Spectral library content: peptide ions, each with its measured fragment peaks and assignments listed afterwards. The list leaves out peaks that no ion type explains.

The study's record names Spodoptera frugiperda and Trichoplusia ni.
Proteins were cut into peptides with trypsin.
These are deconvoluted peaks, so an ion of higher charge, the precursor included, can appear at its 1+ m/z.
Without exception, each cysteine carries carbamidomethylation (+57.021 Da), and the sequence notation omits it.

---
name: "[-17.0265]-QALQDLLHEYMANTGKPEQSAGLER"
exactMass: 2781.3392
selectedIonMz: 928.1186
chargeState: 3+
peakList:
  - {moz: 110.071, int: 8, assignment: "immonium H"}
  - {moz: 136.076, int: 6, assignment: "immonium Y"}
  - {moz: 171.113, int: 12, assignment: "int GL"}
  - {moz: 175.119, int: 14, assignment: "y1"}
  - {moz: 186.123, int: 15, assignment: "int GK"}
  - {moz: 198.087, int: 2, assignment: "int NT-H2O"}
  - {moz: 199.107, int: 3, assignment: "int PE-CO"}
  - {moz: 201.123, int: 2, assignment: "int DL-CO"}
  - {moz: 216.098, int: 5, assignment: "int NT"}
  - {moz: 227.102, int: 4, assignment: "int PE"}
  - {moz: 229.117, int: 2, assignment: "int DL"}
  - {moz: 242.150, int: 8, assignment: "int LQ"}
  - {moz: 244.093, int: 7, assignment: "int QD"}
  - {moz: 267.109, int: 4, assignment: "int HE"}
  - {moz: 268.162, int: 4, assignment: "a3"}
  - {moz: 273.119, int: 2, assignment: "int NTG"}
  - {moz: 287.171, int: 4, assignment: "int TGK"}
  - {moz: 296.159, int: 6, assignment: "b3"}
  - {moz: 313.187, int: 4, assignment: "int ALQ"}
  - {moz: 329.182, int: 2, assignment: "int SAGL"}
  - {moz: 355.160, int: 3, assignment: "int PEQ"}
  - {moz: 357.176, int: 8, assignment: "int LQD"}
  - {moz: 380.193, int: 2, assignment: "int LHE"}
  - {moz: 424.218, int: 4, assignment: "b4"}
  - {moz: 430.172, int: 2, assignment: "int HEY"}
  - {moz: 474.267, int: 3, assignment: "y4"}
  - {moz: 522.220, int: 2, assignment: "b5-NH3"}
  - {moz: 539.245, int: 23, assignment: "b5"}
  - {moz: 545.304, int: 3, assignment: "y5"}
  - {moz: 557.798, int: 2, assignment: "y10++"}
  - {moz: 632.335, int: 6, assignment: "y6"}
  - {moz: 652.329, int: 7, assignment: "b6"}
  - {moz: 743.365, int: 2, assignment: "y7-NH3"}
  - {moz: 760.392, int: 11, assignment: "y7"}
  - {moz: 889.435, int: 6, assignment: "y8"}
  - {moz: 902.476, int: 6, assignment: "b8"}
  - {moz: 969.463, int: 3, assignment: "y9-NH3"}
  - {moz: 986.488, int: 100, assignment: "y9"}
  - {moz: 1031.510, int: 12, assignment: "b9"}
  - {moz: 1114.578, int: 3, assignment: "y10"}
  - {moz: 1166.585, int: 2, assignment: "a10"}
  - {moz: 1171.602, int: 11, assignment: "y11"}
  - {moz: 1194.578, int: 12, assignment: "b10"}
  - {moz: 1325.622, int: 4, assignment: "b11"}
  - {moz: 1386.695, int: 3, assignment: "y13"}
  - {moz: 1396.657, int: 5, assignment: "b12"}
  - {moz: 1457.736, int: 3, assignment: "y14"}
  - {moz: 1510.699, int: 2, assignment: "b13"}
  - {moz: 1668.752, int: 2, assignment: "b15"}
  - {moz: 1751.829, int: 6, assignment: "y16"}
  - {moz: 1863.856, int: 2, assignment: "y17-NH3"}
  - {moz: 1880.878, int: 6, assignment: "y17"}
  - {moz: 2017.932, int: 15, assignment: "y18"}
  - {moz: 2131.021, int: 6, assignment: "y19"}
  - {moz: 2244.097, int: 2, assignment: "y20"}
  - {moz: 2359.129, int: 3, assignment: "y21"}
Chance of being right: 99%

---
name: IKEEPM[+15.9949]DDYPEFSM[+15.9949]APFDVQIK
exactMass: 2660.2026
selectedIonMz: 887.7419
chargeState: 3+
peakList:
  - {moz: 120.081, int: 43, assignment: "immonium F"}
  - {moz: 129.102, int: 32, assignment: "y1-H2O"}
  - {moz: 130.086, int: 8, assignment: "y1-NH3"}
  - {moz: 136.076, int: 19, assignment: "immonium Y"}
  - {moz: 141.102, int: 3, assignment: "int AP-CO"}
  - {moz: 147.113, int: 14, assignment: "y1"}
  - {moz: 169.097, int: 2, assignment: "int AP"}
  - {moz: 191.085, int: 7, assignment: "int M[+15.9949]A-CO"}
  - {moz: 199.108, int: 11, assignment: "int EP-CO"}
  - {moz: 214.155, int: 3, assignment: "int QI-CO"}
  - {moz: 217.065, int: 2, assignment: "int SM[+15.9949]-H2O"}
  - {moz: 217.134, int: 8, assignment: "int PF-CO"}
  - {moz: 219.080, int: 4, assignment: "int M[+15.9949]A"}
  - {moz: 227.103, int: 31, assignment: "int EP"}
  - {moz: 228.134, int: 6, assignment: "int VQ"}
  - {moz: 235.075, int: 13, assignment: "int SM[+15.9949]"}
  - {moz: 242.150, int: 2, assignment: "int QI"}
  - {moz: 242.186, int: 7, assignment: "b2"}
  - {moz: 245.096, int: 6, assignment: "int PM[+15.9949]"}
  - {moz: 245.129, int: 4, assignment: "int PF"}
  - {moz: 260.197, int: 11, assignment: "y2"}
  - {moz: 306.112, int: 7, assignment: "int SM[+15.9949]A"}
  - {moz: 343.161, int: 6, assignment: "int DVQ"}
  - {moz: 360.120, int: 5, assignment: "int PM[+15.9949]D"}
  - {moz: 360.157, int: 26, assignment: "int PFD"}
  - {moz: 364.133, int: 2, assignment: "int FSM[+15.9949]-H2O"}
  - {moz: 370.246, int: 8, assignment: "y3-H2O"}
  - {moz: 371.228, int: 15, assignment: "b3"}
  - {moz: 374.172, int: 11, assignment: "int PEF"}
  - {moz: 382.143, int: 4, assignment: "int FSM[+15.9949]"}
  - {moz: 387.188, int: 3, assignment: "int KEE"}
  - {moz: 388.256, int: 14, assignment: "y3"}
  - {moz: 459.223, int: 11, assignment: "int PFDV"}
  - {moz: 461.200, int: 3, assignment: "int PEFS"}
  - {moz: 475.150, int: 18, assignment: "int PM[+15.9949]DD"}
  - {moz: 487.324, int: 20, assignment: "y4"}
  - {moz: 500.270, int: 9, assignment: "b4"}
  - {moz: 587.282, int: 21, assignment: "int PFDVQ"}
  - {moz: 602.352, int: 12, assignment: "y5"}
  - {moz: 638.212, int: 8, assignment: "int PM[+15.9949]DDY"}
  - {moz: 679.273, int: 3, assignment: "int PEFSM[+15.9949]A"}
  - {moz: 700.369, int: 9, assignment: "int PFDVQI"}
  - {moz: 744.354, int: 2, assignment: "b6"}
  - {moz: 749.420, int: 10, assignment: "y6"}
  - {moz: 846.472, int: 100, assignment: "y7"}
  - {moz: 859.391, int: 3, assignment: "b7"}
  - {moz: 917.511, int: 27, assignment: "y8"}
  - {moz: 974.413, int: 11, assignment: "b8"}
  - {moz: 1000.553, int: 3, assignment: "y9-CH4SO"}
  - {moz: 1064.545, int: 5, assignment: "y9"}
  - {moz: 1073.478, int: 8, assignment: "b9-CH4SO"}
  - {moz: 1087.579, int: 8, assignment: "y10-CH4SO"}
  - {moz: 1109.479, int: 5, assignment: "a9"}
  - {moz: 1119.467, int: 5, assignment: "b9-H2O"}
  - {moz: 1137.478, int: 19, assignment: "b9"}
  - {moz: 1151.575, int: 9, assignment: "y10"}
  - {moz: 1363.569, int: 11, assignment: "b11"}
  - {moz: 1510.639, int: 3, assignment: "b12"}
  - {moz: 1524.739, int: 3, assignment: "y13"}
  - {moz: 1579.655, int: 2, assignment: "b13-H2O"}
Chance of being right: 99%

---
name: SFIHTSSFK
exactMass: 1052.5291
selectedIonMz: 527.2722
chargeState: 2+
peakList:
  - {moz: 110.072, int: 100, assignment: "immonium H"}
  - {moz: 120.081, int: 65, assignment: "immonium F"}
  - {moz: 129.102, int: 56, assignment: "y1-H2O"}
  - {moz: 130.086, int: 30, assignment: "y1-NH3"}
  - {moz: 147.113, int: 43, assignment: "y1"}
  - {moz: 189.086, int: 2, assignment: "int TS"}
  - {moz: 207.113, int: 63, assignment: "a2"}
  - {moz: 221.104, int: 6, assignment: "int HT-H2O"}
  - {moz: 223.156, int: 5, assignment: "int IH-CO"}
  - {moz: 234.123, int: 3, assignment: "b4-H2O++"}
  - {moz: 235.107, int: 21, assignment: "b2"}
  - {moz: 239.114, int: 11, assignment: "int HT"}
  - {moz: 251.150, int: 11, assignment: "int IH"}
  - {moz: 294.181, int: 8, assignment: "y2"}
  - {moz: 344.671, int: 9, assignment: "y6-H2O++"}
  - {moz: 468.245, int: 11, assignment: "y4"}
  - {moz: 485.247, int: 3, assignment: "b4"}
  - {moz: 569.293, int: 20, assignment: "y5"}
  - {moz: 586.299, int: 3, assignment: "b5"}
  - {moz: 655.317, int: 4, assignment: "b6-H2O"}
  - {moz: 673.327, int: 3, assignment: "b6"}
  - {moz: 688.342, int: 10, assignment: "y6-H2O"}
  - {moz: 706.351, int: 38, assignment: "y6"}
  - {moz: 742.354, int: 5, assignment: "b7-H2O"}
  - {moz: 801.424, int: 4, assignment: "y7-H2O"}
  - {moz: 819.437, int: 12, assignment: "y7"}
Chance of being right: 99%

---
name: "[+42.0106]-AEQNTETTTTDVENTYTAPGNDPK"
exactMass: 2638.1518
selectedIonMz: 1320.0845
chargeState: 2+
peakList:
  - {moz: 114.055, int: 6, assignment: "b1"}
  - {moz: 129.102, int: 4, assignment: "y1-H2O"}
  - {moz: 147.113, int: 3, assignment: "y1"}
  - {moz: 155.081, int: 2, assignment: "int PG"}
  - {moz: 185.092, int: 2, assignment: "int DP-CO"}
  - {moz: 198.087, int: 2, assignment: "int NT-H2O"}
  - {moz: 213.087, int: 2, assignment: "int DP"}
  - {moz: 216.098, int: 8, assignment: "int NT"}
  - {moz: 226.155, int: 7, assignment: "y2-H2O"}
  - {moz: 231.098, int: 1, assignment: "int TE"}
  - {moz: 240.098, int: 9, assignment: "int EQ-H2O"}
  - {moz: 243.099, int: 8, assignment: "b2"}
  - {moz: 244.165, int: 41, assignment: "y2"}
  - {moz: 258.108, int: 9, assignment: "int EQ"}
  - {moz: 269.124, int: 4, assignment: "int PGN"}
  - {moz: 326.146, int: 3, assignment: "int QNT-H2O"}
  - {moz: 327.129, int: 7, assignment: "int NDP"}
  - {moz: 344.156, int: 2, assignment: "int QNT"}
  - {moz: 345.139, int: 2, assignment: "int NTE"}
  - {moz: 359.193, int: 4, assignment: "y3"}
  - {moz: 371.153, int: 12, assignment: "b3"}
  - {moz: 384.151, int: 71, assignment: "int PGND"}
  - {moz: 446.188, int: 2, assignment: "int NTET"}
  - {moz: 467.188, int: 1, assignment: "b4-H2O"}
  - {moz: 468.172, int: 2, assignment: "b4-NH3"}
  - {moz: 485.199, int: 11, assignment: "b4"}
  - {moz: 530.259, int: 3, assignment: "y5"}
  - {moz: 568.235, int: 21, assignment: "b5-H2O"}
  - {moz: 586.246, int: 21, assignment: "b5"}
  - {moz: 609.301, int: 4, assignment: "y6-H2O"}
  - {moz: 610.283, int: 7, assignment: "y6-NH3"}
  - {moz: 627.309, int: 100, assignment: "y6"}
  - {moz: 697.278, int: 11, assignment: "b6-H2O"}
  - {moz: 715.290, int: 5, assignment: "b6"}
  - {moz: 798.326, int: 4, assignment: "b7-H2O"}
  - {moz: 816.336, int: 6, assignment: "b7"}
  - {moz: 899.373, int: 7, assignment: "b8-H2O"}
  - {moz: 962.455, int: 6, assignment: "y9"}
  - {moz: 1000.419, int: 3, assignment: "b9-H2O"}
  - {moz: 1063.500, int: 3, assignment: "y10"}
  - {moz: 1101.468, int: 2, assignment: "b10-H2O"}
  - {moz: 1177.551, int: 3, assignment: "y11"}
  - {moz: 1306.588, int: 4, assignment: "y12"}
  - {moz: 1520.687, int: 2, assignment: "y14"}
  - {moz: 1621.740, int: 1, assignment: "y15"}
Chance of being right: 99%